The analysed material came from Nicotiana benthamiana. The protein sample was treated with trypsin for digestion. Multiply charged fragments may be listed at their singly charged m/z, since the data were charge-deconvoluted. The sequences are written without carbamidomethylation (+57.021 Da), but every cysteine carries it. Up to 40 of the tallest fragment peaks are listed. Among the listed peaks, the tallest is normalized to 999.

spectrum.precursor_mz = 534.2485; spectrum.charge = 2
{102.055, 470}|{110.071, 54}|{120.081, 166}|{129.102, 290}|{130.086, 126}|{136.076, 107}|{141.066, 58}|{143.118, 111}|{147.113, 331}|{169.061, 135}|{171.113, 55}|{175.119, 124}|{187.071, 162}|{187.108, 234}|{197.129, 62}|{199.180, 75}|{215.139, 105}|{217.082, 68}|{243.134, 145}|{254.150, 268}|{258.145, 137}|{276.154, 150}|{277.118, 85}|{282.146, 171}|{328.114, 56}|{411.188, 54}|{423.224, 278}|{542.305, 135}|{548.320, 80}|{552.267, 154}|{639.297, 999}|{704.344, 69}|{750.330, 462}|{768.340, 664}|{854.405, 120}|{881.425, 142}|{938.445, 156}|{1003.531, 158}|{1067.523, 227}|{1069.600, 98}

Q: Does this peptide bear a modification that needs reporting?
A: Modifications to report: none.

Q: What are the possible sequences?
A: EGLESEFEK [very high, 99%]

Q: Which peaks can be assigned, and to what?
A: 147.113 -> y1 | 276.154 -> y2 | 423.224 -> y3 | 552.267 -> y4 | 639.297 -> y5 | 768.340 -> y6 | 881.425 -> y7 | 938.445 -> y8 | 187.071 -> b2 | 129.102 -> y1-H2O | 130.086 -> y1-NH3 | 258.145 -> y2-H2O | 750.330 -> y6-H2O | 169.061 -> b2-H2O | 282.146 -> b3-H2O | 411.188 -> b4-H2O | 102.055 -> a1 | 143.118 -> internal GL-CO | 171.113 -> internal GL | 215.139 -> internal LE-CO | 217.082 -> internal ES | 243.134 -> internal LE | 277.118 -> internal EF | 120.081 -> immonium F

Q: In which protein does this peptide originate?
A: Structural maintenance of chromosomes protein (LOC104217828, A0A1U7VNC6, Nicotiana sylvestris), residues 683 to 691; number of other genes with the same peptide: 1.